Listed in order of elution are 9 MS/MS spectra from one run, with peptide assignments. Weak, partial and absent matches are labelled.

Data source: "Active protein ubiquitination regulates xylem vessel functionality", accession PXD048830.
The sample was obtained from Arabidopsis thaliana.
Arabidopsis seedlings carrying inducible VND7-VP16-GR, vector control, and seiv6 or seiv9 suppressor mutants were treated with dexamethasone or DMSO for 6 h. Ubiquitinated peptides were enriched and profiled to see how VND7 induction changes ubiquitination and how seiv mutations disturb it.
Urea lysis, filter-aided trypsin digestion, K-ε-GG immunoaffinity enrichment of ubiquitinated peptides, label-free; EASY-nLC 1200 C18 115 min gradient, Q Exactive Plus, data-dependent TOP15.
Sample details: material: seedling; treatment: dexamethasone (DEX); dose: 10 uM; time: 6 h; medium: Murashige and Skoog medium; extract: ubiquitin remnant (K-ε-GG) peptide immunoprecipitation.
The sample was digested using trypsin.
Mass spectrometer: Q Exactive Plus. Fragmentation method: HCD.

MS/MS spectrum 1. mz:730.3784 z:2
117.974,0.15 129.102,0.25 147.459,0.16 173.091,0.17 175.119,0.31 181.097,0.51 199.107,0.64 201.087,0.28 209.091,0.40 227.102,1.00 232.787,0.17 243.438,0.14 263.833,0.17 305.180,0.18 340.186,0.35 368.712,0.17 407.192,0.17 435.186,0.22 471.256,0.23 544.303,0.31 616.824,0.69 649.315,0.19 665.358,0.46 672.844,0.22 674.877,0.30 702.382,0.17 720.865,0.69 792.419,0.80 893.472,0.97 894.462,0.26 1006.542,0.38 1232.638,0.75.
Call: EPPELTGTK[GG]SASK via the M+1 peak
Probability: 0.98
Theoretical neutral mass: 1457.7362 Da | Matched intensity: 67%
Ion assignments:
305.180: y3+
792.419: y7+
893.472: y8+
1006.542: y9+
1232.638: y11+
616.824: y11++
665.358: y12++
227.102: b2+
129.102: y1-H2O+
209.091: b2-H2O+
435.186: b4-H2O+
649.315: b6-H2O+
199.107: a2+
720.865: precursor-H2O++
340.186: int. PEL

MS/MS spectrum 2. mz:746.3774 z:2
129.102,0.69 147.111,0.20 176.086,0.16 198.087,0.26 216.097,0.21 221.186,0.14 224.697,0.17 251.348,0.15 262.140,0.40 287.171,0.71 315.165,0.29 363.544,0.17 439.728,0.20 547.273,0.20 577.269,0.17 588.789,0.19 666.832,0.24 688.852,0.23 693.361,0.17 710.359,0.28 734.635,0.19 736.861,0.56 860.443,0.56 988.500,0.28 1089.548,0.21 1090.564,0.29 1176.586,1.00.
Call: ASGVSTQAK[GG]DAVDK via the M+1 peak
Probability: 0.99
Theoretical neutral mass: 1489.7372 Da | Matched intensity: 76%
Ion assignments:
147.111: y1+
262.140: y2+
547.273: y5+
860.443: y7+
988.500: y8+
1089.548: y9+
1176.586: y10+
588.789: y10++
666.832: y12++
710.359: y13++
216.097: b3+
315.165: b4+
129.102: y1-H2O+
198.087: b3-H2O+
287.171: a4+
736.861: precursor-H2O++

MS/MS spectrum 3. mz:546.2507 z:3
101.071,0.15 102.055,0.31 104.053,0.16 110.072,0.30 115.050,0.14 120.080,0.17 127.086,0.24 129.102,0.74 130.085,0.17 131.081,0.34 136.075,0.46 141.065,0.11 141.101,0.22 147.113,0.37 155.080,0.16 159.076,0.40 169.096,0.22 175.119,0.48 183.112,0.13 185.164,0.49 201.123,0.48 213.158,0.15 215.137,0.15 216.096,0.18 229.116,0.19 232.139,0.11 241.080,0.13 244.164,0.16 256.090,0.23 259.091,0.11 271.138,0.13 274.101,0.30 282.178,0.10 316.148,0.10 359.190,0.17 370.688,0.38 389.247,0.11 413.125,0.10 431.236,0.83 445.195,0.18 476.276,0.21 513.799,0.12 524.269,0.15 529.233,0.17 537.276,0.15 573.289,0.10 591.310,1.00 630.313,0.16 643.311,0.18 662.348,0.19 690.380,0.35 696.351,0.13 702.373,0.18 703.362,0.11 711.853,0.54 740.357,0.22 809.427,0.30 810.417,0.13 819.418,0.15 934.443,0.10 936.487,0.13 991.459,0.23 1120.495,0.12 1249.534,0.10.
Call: ASDIEEGDEVDSK[GG]K via the M+1 peak
Probability: 0.99
Theoretical neutral mass: 1634.7271 Da | Matched intensity: 36%
Ion assignments:
147.113: y1+
389.247: y2+
476.276: y3+
591.310: y4+
690.380: y5+
819.418: y6+
934.443: y7+
991.459: y8+
1120.495: y9+
1249.534: y10+
159.076: b2+
274.101: b3+
129.102: y1-H2O+
130.085: y1-NH3+
573.289: y4-H2O+
141.065: b2-H2O+
256.090: b3-H2O+
131.081: a2+
316.148: int. SDI
102.055: E immonium

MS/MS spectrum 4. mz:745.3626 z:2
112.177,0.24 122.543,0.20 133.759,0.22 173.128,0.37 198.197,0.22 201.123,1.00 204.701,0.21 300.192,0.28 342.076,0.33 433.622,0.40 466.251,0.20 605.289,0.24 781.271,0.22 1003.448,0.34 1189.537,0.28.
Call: SLVADM[Oxidation]GNHVSK[GG]T via the M+1 peak
Probability: 0.60
Ion assignments:
1003.448: y8+
1189.537: y10+
201.123: b2+
300.192: b3+
173.128: a2+

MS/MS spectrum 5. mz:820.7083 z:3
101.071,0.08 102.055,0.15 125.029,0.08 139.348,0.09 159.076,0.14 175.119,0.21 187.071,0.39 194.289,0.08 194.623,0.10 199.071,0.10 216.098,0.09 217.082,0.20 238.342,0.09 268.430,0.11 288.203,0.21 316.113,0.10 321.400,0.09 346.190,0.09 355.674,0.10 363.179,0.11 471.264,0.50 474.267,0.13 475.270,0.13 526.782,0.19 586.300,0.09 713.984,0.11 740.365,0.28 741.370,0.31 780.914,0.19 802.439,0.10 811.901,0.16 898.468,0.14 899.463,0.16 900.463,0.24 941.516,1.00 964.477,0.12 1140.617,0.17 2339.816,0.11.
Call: ADESESQVENNDAQPK[GG]QGELR via the M+2 peak
Probability: 0.80
Ion assignments:
175.119: y1+
288.203: y2+
474.267: y4+
941.516: y7+
471.264: y7++
1140.617: y9+
187.071: b2+
316.113: b3+
526.782: y8-NH3++
159.076: a2+
199.071: int. ES-H2O
216.098: int. SQ
217.082: int. ES
101.071: Q immonium
102.055: E immonium

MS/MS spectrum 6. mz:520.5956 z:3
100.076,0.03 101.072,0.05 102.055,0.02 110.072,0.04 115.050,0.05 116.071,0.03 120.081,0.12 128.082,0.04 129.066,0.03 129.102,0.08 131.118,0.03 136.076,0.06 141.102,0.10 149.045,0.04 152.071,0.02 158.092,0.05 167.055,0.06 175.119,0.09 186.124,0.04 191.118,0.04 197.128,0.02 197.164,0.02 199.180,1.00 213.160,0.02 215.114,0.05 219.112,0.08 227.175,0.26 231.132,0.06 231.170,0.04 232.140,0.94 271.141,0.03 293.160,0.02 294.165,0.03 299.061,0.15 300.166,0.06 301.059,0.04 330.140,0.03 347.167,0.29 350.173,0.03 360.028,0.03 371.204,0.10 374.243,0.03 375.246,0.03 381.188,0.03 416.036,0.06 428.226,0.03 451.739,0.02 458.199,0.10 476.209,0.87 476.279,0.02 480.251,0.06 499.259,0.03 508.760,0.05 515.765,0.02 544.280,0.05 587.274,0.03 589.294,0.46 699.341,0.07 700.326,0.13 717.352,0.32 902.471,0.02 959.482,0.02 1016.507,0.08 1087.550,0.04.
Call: K[GG]GN[Deamidated]IELGGSLEDGR
Probability: 0.70
Competing matches: K[GG]GNIELGGSLEDGR via the M+1 peak (confidence 0.10)
The extra dalton could be deamidation or an isotope peak.
Protein match: Protein kinase domain-containing protein (AXX17_ATUG01130, A0A178U890) | Location: 2780-2793
Ion assignments for the leading candidate:
175.119: y1+
232.140: y2+
347.167: y3+
476.209: y4+
589.294: y5+
300.166: b2+
158.092: y1-NH3+
215.114: y2-NH3+
330.140: y3-NH3+
458.199: y4-H2O+
115.050: int. GG
102.055: E immonium

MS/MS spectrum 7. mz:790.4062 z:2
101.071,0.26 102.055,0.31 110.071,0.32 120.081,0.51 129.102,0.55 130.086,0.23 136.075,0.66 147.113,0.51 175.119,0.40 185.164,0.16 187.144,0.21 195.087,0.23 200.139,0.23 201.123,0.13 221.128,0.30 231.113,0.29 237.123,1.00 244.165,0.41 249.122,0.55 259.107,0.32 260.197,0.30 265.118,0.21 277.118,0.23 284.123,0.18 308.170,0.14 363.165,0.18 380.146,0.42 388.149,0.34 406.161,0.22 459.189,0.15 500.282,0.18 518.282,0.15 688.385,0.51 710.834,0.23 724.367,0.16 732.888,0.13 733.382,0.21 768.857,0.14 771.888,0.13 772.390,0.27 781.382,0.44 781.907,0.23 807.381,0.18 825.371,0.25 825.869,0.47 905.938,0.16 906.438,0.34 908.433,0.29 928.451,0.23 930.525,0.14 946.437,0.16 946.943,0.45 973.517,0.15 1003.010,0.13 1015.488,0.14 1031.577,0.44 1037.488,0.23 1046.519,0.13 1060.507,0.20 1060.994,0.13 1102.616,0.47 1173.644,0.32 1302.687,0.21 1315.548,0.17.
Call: EFEAATK[GG]GLEELK via the M+1 peak
Probability: 0.99
Theoretical neutral mass: 1577.7937 Da | Matched intensity: 38%
Ion assignments:
147.113: y1+
260.197: y2+
518.282: y4+
688.385: y6+
930.525: y7+
1031.577: y8+
1102.616: y9+
1173.644: y10+
1302.687: y11+
277.118: b2+
406.161: b3+
129.102: y1-H2O+
130.086: y1-NH3+
259.107: b2-H2O+
388.149: b3-H2O+
459.189: b4-H2O+
102.055: a1+
249.122: a2+
781.382: precursor-NH3++
120.081: F immonium

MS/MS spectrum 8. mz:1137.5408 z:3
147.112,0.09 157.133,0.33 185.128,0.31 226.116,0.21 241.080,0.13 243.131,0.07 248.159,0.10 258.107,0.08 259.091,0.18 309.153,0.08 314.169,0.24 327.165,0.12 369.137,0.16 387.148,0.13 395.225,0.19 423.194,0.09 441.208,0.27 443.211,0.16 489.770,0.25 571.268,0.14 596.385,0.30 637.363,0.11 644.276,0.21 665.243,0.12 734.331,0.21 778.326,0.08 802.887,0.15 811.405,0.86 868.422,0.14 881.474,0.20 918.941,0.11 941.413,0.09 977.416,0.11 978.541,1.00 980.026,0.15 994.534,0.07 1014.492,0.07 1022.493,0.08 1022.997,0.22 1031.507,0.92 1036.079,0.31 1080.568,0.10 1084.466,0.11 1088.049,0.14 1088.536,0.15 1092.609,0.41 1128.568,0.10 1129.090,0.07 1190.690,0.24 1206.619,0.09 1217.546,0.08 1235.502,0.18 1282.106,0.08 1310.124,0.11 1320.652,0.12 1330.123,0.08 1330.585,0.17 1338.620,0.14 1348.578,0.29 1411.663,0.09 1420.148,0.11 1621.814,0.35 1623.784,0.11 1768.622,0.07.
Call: ALEEQYGGEEELPQTNPGFNNNPPFK[GG]FTK via the M+1 peak
Probability: 0.99
Theoretical neutral mass: 3408.5899 Da | Matched intensity: 78%
Ion assignments:
147.112: y1+
248.159: y2+
395.225: y3+
637.363: y4+
881.474: y6+
978.541: y7+
489.770: y7++
1206.619: y9+
1320.652: y10+
1621.814: y13+
811.405: y13++
868.422: y14++
918.941: y15++
1031.507: y17++
1088.049: y18++
1310.124: y22++
1338.620: y23++
1420.148: y24++
185.128: b2+
314.169: b3+
443.211: b4+
571.268: b5+
734.331: b6+
977.416: b9+
1235.502: b11+
1348.578: b12+
802.887: y13-NH3++
1022.493: y17-H2O++
1022.997: y17-NH3++
1330.123: y23-NH3++
1411.663: y24-NH3++
1330.585: b12-H2O+
157.133: a2+
226.116: int. PQ
241.080: int. EE-H2O
243.131: int. LE
258.107: int. EQ
259.091: int. EE
309.153: int. NPP
327.165: int. PQT
369.137: int. EEQ-H2O
387.148: int. EEQ
423.194: int. NNPP
441.208: int. PQTN
644.276: int. PGFNNN

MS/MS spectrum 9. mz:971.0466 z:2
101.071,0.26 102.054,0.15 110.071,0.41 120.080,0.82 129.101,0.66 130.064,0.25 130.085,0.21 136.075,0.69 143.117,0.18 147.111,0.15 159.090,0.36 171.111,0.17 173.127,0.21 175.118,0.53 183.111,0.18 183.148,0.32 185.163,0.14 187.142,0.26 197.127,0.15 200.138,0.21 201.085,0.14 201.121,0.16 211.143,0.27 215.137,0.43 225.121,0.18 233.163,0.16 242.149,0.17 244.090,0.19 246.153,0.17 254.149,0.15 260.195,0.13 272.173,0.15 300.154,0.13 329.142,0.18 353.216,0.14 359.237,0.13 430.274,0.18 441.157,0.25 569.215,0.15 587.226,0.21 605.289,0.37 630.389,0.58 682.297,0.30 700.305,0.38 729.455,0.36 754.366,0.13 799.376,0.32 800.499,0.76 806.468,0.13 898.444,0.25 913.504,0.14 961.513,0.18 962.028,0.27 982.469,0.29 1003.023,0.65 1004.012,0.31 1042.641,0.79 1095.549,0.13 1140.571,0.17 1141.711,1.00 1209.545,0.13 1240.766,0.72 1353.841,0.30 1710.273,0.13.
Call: EEAEQLVVK[GG]AVSLAIAR via the M+1 peak
Probability: 0.99
Theoretical neutral mass: 1939.0738 Da | Matched intensity: 51%
Ion assignments:
175.118: y1+
246.153: y2+
359.237: y3+
430.274: y4+
630.389: y6+
729.455: y7+
800.499: y8+
1042.641: y9+
1141.711: y10+
1240.766: y11+
1353.841: y12+
587.226: b5+
700.305: b6+
799.376: b7+
898.444: b8+
1140.571: b9+
441.157: b4-H2O+
569.215: b5-H2O+
682.297: b6-H2O+
102.054: a1+
962.028: precursor-NH3++
143.117: int. AV-CO
171.111: int. AV
173.127: int. SL-CO
183.111: int. SL-H2O
201.085: int. EA
201.121: int. SL
242.149: int. QL
329.142: int. AEQ
101.071: Q immonium